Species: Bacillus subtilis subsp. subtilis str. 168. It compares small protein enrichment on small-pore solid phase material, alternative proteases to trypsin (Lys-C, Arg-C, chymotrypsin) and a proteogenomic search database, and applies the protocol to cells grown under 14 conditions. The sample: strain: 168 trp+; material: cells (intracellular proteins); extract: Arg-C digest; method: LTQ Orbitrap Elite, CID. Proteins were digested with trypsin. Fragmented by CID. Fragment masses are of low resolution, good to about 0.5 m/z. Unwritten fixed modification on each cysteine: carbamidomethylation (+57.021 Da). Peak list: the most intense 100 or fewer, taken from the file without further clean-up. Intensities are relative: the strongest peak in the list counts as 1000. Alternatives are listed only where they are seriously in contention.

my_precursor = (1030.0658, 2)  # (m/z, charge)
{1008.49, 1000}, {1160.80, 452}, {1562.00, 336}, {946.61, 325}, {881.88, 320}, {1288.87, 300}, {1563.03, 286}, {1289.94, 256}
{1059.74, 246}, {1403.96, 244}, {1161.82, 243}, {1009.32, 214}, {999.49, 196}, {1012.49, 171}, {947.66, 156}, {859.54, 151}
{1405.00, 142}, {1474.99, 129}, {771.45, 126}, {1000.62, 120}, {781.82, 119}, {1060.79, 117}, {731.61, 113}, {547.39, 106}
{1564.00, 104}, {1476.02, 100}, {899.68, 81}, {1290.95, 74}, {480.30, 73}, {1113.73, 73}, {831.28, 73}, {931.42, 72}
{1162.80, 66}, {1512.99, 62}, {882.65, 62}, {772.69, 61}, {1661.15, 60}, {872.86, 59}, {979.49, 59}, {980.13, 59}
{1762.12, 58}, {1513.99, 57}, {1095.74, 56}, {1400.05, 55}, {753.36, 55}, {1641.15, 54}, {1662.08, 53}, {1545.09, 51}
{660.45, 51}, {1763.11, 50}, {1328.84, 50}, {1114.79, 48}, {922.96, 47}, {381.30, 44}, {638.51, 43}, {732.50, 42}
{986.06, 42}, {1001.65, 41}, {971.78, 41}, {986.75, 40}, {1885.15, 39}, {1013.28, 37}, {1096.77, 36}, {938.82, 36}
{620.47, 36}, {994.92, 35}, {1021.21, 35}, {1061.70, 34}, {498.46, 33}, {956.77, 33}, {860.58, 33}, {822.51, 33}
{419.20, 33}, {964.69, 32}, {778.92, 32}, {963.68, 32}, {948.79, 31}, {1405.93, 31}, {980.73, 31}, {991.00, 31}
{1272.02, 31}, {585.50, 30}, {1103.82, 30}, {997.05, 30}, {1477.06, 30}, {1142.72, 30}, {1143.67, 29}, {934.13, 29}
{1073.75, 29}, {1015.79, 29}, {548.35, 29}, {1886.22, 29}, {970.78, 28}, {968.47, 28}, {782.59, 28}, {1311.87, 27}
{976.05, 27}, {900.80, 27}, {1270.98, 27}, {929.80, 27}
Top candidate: TPVTVSADKTLSQAIQLMR
Estimated confidence: 99%
Mods: none | Formula: C88H155N25O29S | Monoisotopic mass: 2058.1143 Da | Precursor mass error: +1.3 ppm | Protein match: Glycine betaine/carnitine/choline transport ATP-binding protein OpuCA (opuCA, O34992) | Protein positions: 258-276 | Precursor neutral mass: 2058.117 Da | Residues the ladder does not order: T1-V3, L17-M18
Annotation:
* 381.30 = b4-H2O
* 498.46 = b5
* 547.39 = y4
* 548.35 = y4 iso1
* 585.50 = b6
* 638.51 = b7-H2O
* 660.45 = y5
* 731.61 = y6
* 732.50 = y6 iso1
* 771.45 = b8
* 781.82 = y14++
* 859.54 = y7
* 860.58 = y7 iso1
* 881.88 = y16++
* 899.68 = b9
* 900.80 = b9 iso1
* 946.61 = y8
* 947.66 = y8 iso1
* 1021.21 = prec-H2O++
* 1059.74 = y9
* 1060.79 = y9 iso1
* 1095.74 = b11-H2O
* 1113.73 = b11
* 1114.79 = b11 iso1
* 1142.72 = y10-H2O
* 1160.80 = y10
* 1161.82 = y10 iso1
* 1288.87 = y11
* 1289.94 = y11 iso1
* 1311.87 = b13-NH3
* 1328.84 = b13
* 1403.96 = y12
* 1405.00 = y12 iso1
* 1474.99 = y13
* 1476.02 = y13 iso1
* 1512.99 = b15
* 1513.99 = b15 iso1
* 1562.00 = y14
* 1563.03 = y14 iso1
* 1641.15 = b16
* 1661.15 = y15
* 1662.08 = y15 iso1
* 1762.12 = y16
* 1763.11 = y16 iso1
* 1885.15 = b18
* 1886.22 = b18 iso1